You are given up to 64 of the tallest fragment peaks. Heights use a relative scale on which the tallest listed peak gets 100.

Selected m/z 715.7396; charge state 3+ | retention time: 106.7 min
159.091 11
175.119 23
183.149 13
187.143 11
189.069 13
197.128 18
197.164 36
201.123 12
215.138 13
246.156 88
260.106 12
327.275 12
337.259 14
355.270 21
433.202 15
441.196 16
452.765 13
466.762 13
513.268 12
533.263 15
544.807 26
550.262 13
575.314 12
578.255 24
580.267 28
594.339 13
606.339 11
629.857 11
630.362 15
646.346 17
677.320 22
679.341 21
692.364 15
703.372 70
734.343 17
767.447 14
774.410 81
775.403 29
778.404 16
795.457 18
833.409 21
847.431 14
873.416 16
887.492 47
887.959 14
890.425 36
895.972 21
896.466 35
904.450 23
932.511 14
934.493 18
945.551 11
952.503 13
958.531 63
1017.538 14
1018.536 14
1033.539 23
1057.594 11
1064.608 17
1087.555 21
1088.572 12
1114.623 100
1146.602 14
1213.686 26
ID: KILPIDDHVGVAIAGLTADAR
ID confidence: firm, 99%
Other contenders: none found
Modifications: none
Theoretical neutral mass: 2144.1954 Da
Explained intensity: 60%
Bonds covered: 14 of 20
Peak annotations: 175.119 -> y1 | 187.143 -> int. LT-CO | 197.128 -> int. LT-H2O | 215.138 -> int. LT | 246.156 -> y2 | 327.275 -> a3 | 337.259 -> b3-H2O | 355.270 -> b3 | 441.196 -> int. PIDD | 466.762 -> b8^2+ | 533.263 -> y5 | 544.807 -> b10^2+ | 578.255 -> int. PIDDH | 594.339 -> b11^2+ | 629.857 -> b12^2+ | 630.362 -> b12^2+ M+1 | 646.346 -> y6 | 677.320 -> int. PIDDHV | 703.372 -> y7 | 774.410 -> y8 | 795.457 -> b7 | 887.492 -> y9 | 895.972 -> y18^2+ | 896.466 -> y18^2+ M+1 | 932.511 -> b8 | 952.503 -> y19^2+ | 958.531 -> y10 | 1057.594 -> y11 | 1114.623 -> y12 | 1213.686 -> y13

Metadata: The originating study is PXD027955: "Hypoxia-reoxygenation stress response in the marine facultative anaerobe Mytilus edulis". Sample source (organism): Mytilus edulis. Experimental condition: material: digestive gland mitochondria; extract: phosphoprotein enrichment; treatment: hypoxia-reoxygenation (10 min anoxia, 15 min reoxygenation). Digestion of the proteins employed trypsin. These spectra were measured on Q Exactive.